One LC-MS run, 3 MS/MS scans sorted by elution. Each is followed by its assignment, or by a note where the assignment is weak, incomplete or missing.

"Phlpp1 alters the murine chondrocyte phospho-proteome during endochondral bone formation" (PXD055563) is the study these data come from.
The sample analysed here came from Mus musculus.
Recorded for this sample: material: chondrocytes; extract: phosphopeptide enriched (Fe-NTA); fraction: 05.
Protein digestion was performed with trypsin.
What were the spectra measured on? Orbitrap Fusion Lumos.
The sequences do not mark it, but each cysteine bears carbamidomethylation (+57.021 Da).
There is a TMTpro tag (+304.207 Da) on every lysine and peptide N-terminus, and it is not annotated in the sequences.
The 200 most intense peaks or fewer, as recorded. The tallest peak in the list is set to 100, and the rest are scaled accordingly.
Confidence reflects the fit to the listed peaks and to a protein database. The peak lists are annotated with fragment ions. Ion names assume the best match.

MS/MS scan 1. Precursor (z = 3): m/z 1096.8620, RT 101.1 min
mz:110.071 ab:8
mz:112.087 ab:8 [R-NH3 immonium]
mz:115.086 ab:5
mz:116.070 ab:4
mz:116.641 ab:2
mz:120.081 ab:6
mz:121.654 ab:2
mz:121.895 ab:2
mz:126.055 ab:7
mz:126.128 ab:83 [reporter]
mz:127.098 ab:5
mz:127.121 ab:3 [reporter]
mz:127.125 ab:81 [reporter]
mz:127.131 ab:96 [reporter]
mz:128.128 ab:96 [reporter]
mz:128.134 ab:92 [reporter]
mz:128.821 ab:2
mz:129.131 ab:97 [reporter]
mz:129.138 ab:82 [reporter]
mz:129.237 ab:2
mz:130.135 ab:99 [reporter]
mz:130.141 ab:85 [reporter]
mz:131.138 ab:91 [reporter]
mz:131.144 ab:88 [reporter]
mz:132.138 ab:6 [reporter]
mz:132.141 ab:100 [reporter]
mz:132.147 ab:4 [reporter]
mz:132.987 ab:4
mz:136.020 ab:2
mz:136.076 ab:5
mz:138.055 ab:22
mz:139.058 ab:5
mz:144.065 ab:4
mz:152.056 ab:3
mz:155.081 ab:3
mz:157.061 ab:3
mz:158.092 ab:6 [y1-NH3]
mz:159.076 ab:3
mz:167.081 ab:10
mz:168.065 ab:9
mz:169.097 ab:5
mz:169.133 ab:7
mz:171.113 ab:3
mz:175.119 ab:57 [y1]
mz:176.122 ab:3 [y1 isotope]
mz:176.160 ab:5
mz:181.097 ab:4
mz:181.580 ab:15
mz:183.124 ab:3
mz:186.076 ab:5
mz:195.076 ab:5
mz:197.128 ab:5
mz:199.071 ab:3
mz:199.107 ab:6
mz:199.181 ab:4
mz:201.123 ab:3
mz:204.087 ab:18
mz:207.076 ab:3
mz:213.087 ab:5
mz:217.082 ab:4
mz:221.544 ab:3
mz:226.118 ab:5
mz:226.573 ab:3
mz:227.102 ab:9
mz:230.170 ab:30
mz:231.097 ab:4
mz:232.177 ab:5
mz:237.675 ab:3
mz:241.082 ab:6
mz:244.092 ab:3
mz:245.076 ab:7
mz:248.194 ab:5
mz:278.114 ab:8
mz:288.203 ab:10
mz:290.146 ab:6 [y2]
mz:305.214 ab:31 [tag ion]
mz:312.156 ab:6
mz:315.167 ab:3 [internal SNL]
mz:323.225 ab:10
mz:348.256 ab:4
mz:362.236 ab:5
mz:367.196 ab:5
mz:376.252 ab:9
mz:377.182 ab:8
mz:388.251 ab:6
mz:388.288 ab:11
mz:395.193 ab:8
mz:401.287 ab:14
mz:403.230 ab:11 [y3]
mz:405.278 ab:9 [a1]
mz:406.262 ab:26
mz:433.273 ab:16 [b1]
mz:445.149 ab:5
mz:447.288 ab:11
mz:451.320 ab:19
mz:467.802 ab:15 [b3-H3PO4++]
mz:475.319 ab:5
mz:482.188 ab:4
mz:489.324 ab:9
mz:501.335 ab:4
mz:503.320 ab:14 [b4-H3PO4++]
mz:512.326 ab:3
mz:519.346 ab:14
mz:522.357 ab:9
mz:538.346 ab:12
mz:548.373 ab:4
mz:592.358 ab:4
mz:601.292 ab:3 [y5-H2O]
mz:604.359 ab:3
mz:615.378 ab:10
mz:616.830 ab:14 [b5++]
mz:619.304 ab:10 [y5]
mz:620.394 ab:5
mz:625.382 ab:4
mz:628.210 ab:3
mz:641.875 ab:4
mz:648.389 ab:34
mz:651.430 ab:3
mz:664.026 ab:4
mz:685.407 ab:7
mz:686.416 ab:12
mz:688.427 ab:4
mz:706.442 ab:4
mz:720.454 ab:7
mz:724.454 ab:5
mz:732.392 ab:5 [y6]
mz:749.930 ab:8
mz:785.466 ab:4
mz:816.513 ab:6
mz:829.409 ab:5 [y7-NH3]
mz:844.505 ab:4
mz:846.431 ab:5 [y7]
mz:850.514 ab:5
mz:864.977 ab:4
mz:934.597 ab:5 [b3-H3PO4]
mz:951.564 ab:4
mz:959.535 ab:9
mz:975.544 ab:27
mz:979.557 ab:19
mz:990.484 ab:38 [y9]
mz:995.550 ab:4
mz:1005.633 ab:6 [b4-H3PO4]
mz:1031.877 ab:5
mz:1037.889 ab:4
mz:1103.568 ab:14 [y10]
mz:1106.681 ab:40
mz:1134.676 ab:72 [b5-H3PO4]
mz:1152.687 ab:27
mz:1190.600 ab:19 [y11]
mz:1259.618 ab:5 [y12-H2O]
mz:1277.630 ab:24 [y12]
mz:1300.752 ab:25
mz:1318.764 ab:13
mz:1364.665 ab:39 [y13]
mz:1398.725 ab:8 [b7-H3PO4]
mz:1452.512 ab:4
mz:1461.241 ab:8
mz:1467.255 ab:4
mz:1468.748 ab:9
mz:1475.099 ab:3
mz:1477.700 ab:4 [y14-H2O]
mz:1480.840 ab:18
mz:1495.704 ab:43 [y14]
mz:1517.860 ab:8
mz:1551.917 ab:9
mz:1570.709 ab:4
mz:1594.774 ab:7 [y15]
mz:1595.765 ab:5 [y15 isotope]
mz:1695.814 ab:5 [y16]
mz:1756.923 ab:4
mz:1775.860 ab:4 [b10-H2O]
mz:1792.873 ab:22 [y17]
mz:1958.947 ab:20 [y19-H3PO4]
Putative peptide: QKS[Phospho]AEPS[Phospho]PTVMSSSLGSNLSELDR 95%

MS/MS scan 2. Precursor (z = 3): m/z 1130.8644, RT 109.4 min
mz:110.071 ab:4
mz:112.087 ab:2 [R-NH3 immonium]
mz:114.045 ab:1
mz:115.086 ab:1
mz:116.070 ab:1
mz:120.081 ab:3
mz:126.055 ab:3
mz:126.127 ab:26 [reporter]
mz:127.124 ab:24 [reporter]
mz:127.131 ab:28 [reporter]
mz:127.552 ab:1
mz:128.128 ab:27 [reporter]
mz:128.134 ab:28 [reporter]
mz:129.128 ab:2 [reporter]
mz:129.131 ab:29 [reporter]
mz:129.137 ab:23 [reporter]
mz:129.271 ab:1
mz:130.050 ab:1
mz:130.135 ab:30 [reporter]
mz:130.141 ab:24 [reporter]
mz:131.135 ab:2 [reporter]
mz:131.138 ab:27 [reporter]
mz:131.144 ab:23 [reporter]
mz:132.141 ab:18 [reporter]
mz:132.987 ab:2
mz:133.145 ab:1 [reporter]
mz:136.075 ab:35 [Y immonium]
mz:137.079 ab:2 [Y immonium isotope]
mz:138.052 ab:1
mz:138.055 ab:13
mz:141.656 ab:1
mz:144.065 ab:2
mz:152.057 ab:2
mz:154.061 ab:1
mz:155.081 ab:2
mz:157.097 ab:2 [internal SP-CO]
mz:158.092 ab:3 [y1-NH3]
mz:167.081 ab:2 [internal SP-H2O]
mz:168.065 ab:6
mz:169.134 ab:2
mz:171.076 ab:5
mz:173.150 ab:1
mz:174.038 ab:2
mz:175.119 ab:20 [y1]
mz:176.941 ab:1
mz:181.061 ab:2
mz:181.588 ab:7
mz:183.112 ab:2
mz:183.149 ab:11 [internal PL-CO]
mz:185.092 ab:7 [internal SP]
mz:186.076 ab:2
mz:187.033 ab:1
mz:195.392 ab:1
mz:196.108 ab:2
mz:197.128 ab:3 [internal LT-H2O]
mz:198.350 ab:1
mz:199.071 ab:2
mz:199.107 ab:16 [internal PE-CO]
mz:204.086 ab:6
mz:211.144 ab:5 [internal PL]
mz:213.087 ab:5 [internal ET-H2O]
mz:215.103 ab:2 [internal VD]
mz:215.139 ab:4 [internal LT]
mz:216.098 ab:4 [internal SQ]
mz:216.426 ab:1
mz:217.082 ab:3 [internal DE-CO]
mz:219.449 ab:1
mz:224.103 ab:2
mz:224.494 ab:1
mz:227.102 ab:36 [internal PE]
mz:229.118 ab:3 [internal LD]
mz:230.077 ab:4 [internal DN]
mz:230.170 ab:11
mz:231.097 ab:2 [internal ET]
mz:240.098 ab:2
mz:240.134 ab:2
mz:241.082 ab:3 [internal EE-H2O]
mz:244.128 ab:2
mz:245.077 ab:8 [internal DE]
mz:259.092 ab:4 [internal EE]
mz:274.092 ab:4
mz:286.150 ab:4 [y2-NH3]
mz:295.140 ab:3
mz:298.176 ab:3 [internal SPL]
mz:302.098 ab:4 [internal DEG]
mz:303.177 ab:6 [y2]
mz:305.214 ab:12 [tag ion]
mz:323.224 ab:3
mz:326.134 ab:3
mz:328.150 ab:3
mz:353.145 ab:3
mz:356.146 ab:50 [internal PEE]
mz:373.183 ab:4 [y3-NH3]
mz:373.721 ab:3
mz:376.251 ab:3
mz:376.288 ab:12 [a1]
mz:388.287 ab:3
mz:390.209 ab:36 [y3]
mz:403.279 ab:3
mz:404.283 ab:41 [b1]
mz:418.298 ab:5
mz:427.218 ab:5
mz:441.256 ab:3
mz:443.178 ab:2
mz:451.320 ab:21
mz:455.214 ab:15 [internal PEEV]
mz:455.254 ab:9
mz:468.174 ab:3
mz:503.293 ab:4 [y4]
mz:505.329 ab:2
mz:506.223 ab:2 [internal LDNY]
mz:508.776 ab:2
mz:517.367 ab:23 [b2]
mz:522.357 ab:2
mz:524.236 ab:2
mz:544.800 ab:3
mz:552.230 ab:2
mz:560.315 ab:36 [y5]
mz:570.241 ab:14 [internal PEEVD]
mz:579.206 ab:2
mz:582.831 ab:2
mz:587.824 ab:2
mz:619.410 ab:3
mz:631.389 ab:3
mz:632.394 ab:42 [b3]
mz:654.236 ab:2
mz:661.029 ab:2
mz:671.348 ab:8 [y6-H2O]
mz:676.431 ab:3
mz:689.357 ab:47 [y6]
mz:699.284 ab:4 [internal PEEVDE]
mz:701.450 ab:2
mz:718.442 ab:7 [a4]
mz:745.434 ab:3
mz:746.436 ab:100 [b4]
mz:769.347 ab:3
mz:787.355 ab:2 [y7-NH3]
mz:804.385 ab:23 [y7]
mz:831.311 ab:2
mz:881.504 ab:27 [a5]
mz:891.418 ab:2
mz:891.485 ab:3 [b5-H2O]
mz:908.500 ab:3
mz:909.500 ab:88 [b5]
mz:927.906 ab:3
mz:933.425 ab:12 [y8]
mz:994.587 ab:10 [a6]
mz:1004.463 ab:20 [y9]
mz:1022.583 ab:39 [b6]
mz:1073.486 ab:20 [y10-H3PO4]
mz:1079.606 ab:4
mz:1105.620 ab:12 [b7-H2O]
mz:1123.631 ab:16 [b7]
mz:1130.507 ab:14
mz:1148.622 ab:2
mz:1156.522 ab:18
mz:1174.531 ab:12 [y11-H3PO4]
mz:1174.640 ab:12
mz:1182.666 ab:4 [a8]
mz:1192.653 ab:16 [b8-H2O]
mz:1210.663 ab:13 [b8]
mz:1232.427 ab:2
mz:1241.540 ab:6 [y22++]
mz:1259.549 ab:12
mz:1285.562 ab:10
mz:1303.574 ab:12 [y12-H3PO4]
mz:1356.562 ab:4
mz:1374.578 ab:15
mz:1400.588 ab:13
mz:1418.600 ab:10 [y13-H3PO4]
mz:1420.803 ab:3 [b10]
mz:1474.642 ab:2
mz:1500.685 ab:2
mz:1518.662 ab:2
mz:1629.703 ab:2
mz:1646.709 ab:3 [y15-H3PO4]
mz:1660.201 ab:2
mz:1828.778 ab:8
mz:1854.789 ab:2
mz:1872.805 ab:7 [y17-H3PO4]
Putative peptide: VLDNYLTSPLPEEVDETS[Phospho]AEDEGISQR 95%

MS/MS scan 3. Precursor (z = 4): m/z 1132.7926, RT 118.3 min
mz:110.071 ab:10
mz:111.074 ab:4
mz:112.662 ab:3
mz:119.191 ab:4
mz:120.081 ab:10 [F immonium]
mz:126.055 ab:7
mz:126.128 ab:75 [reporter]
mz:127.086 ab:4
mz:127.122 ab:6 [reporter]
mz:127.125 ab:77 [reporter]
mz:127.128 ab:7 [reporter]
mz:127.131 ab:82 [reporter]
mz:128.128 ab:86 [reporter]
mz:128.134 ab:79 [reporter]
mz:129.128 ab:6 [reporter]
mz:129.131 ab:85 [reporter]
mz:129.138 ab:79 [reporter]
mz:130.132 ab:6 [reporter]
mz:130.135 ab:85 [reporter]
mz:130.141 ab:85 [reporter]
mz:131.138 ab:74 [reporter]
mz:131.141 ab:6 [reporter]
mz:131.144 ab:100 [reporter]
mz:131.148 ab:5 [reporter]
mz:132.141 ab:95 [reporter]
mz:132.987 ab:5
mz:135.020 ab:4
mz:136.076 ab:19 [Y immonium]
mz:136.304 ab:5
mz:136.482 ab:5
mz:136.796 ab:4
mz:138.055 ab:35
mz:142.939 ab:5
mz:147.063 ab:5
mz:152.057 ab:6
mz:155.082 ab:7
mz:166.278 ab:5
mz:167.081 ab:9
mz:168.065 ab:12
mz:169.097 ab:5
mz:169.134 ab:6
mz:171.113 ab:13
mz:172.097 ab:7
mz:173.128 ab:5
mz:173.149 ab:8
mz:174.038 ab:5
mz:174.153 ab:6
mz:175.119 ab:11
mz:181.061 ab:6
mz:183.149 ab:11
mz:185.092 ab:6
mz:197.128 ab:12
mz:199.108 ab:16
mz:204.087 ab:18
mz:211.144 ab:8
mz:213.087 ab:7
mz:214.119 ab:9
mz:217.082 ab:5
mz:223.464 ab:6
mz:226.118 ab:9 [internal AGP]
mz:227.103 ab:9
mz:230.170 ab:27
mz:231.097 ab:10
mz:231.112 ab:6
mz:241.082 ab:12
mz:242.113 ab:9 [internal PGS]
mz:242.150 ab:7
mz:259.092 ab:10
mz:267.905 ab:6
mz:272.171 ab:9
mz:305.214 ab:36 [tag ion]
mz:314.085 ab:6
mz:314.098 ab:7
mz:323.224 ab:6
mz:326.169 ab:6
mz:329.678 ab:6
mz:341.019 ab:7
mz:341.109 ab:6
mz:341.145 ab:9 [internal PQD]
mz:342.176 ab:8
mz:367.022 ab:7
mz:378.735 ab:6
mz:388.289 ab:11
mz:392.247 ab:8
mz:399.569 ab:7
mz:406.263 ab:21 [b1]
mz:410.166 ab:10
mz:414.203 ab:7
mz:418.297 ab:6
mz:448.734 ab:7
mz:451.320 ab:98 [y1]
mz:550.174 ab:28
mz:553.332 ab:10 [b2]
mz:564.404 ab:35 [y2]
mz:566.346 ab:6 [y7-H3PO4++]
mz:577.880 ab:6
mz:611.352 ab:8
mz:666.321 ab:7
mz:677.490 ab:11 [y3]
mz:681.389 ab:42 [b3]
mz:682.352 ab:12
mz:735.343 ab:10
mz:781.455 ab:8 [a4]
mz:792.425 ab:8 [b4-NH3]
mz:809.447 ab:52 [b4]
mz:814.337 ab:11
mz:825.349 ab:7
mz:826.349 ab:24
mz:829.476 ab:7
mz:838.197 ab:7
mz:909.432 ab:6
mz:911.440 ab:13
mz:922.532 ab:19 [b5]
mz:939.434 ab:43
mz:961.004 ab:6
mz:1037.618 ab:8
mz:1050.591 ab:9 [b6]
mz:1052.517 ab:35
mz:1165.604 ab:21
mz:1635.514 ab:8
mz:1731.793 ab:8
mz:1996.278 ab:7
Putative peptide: TFQQIQEEEDDDYPGSYSPQDPSAGPLLT[Phospho]EELIK 30%; else TFQQIQEEEDDDYPGSYS[Phospho]PQDPSAGPLLTEELIK 30%; else TFQQIQEEEDDDY[Phospho]PGSYSPQDPSAGPLLTEELIK 10%; else TFQQIQEEEDDDYPGSY[Phospho]SPQDPSAGPLLTEELIK 5%
Localization is not certain.